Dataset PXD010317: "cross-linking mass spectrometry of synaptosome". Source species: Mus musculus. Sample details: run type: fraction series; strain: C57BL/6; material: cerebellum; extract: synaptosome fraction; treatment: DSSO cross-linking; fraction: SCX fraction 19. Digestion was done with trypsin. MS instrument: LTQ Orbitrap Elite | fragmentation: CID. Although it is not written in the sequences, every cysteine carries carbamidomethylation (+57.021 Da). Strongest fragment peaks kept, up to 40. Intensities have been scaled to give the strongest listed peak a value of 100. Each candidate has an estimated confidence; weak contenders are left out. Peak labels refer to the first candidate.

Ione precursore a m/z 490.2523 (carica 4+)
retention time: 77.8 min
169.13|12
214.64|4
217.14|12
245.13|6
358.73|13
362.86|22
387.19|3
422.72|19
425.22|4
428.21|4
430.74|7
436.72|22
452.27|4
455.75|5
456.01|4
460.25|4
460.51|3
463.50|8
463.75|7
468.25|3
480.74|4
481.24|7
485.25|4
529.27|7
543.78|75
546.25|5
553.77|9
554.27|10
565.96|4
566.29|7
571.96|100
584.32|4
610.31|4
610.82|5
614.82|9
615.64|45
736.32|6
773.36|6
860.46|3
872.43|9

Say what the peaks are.
y5 = 584.32; y7 = 860.46; y7^2+ = 430.74; y9^2+ = 543.78; y9^3+ = 362.86; y13^3+ = 529.27; y14^3+ = 571.96; y15^3+ = 615.64; b2 = 245.13; b6 = 773.36; b6^2+ = 387.19; b7 = 872.43; b7^2+ = 436.72; b8^2+ = 485.25; b7-NH3^2+ = 428.21; a2 = 217.14

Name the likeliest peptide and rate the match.
LMQDREVPEYLNHVSK, probability 99%